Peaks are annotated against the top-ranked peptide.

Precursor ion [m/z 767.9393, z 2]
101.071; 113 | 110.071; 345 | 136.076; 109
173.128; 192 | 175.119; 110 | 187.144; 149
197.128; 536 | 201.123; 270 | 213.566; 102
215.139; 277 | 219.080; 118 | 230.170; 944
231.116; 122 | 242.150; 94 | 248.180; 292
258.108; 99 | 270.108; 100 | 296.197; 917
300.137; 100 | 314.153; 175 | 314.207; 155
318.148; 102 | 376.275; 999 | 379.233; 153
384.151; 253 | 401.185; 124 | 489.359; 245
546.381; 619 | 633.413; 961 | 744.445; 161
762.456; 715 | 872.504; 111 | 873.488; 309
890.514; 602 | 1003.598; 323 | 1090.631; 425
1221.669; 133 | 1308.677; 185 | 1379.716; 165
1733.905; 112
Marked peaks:
- 101.071: Imm-Q
- 173.128: TV-CO internal
- 187.144: a2
- 197.128: b2-H2O
- 201.123: TV internal
- 215.139: b2
- 219.080: MS internal
- 230.170: intact tag
- 231.116: VM internal
- 242.150: LQ internal
- 258.108: QE internal
- 296.197: b3-H2O
- 300.137: VMS-H2O internal
- 314.207: b3
- 318.148: VMS internal
- 376.275: y1
- 489.359: y2
- 546.381: y3
- 633.413: y4
- 744.445: y5-H2O
- 762.456: y5
- 872.504: y6-H2O
- 873.488: y6-NH3
- 890.514: y6
- 1003.598: y7
- 1090.631: y8
- 1221.669: y9
Likeliest peptide: LTVMSLQESGLK[+229.1629]
Posterior probability: 99%
Modifications: a TMT 6/10/11-plex tag on K12
Elemental formula: C64[13C]4H120N15[15N]O21S
Mass error: +0.1 ppm
Cleavages seen: 10 of 11
Source protein: Filamin-B (FLNB, O75369)
Residues whose order the peaks leave open: L1-T2

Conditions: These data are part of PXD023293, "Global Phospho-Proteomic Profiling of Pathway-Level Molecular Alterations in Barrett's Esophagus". Material from Homo sapiens was analysed. Conditions of this sample: material: esophageal biopsy; multiplexed: Barrett's esophagus, paired adjacent normal and non-Barrett's control biopsies. Proteolytic enzyme: trypsin. Data acquired on Q Exactive HF-X. These are deconvoluted peaks, so an ion of higher charge, the precursor included, can appear at its 1+ m/z.